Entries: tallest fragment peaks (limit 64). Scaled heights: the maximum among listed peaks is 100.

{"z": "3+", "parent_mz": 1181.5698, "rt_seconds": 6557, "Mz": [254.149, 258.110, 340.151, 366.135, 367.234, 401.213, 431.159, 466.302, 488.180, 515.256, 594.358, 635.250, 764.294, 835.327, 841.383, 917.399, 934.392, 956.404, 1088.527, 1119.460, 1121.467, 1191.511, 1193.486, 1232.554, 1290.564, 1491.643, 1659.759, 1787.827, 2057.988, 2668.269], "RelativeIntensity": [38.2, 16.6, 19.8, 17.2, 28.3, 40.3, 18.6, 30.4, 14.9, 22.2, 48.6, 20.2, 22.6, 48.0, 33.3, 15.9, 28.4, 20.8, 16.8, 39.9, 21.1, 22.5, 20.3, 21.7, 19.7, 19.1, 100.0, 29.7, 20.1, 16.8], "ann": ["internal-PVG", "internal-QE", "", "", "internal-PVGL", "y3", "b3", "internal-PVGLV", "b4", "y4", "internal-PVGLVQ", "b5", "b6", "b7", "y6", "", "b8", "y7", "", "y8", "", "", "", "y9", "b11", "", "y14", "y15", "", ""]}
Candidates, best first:
1. [Acetyl]-EC[Carbamidomethyl]VGFEAVQEVPVGLVQPASATLYDYYNPER - 90%
PTMs: acetylation on the N-terminus and carbamidomethylation on C2
Precursor error: +4.6 ppm
Bonds covered: 15 of 30
Neutral mass: 3541.688 Da
Residues the ladder does not order: E1-V3, Q9-V11, P12-V16, P18-T22, P29-R31

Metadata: organism=Homo sapiens. Experimental condition: material: wound fluid; clinical group: fingertip amputation wound; treatment: silicone finger cap. The peptides result from digestion with trypsin. Analysis was carried out on Q Exactive HF.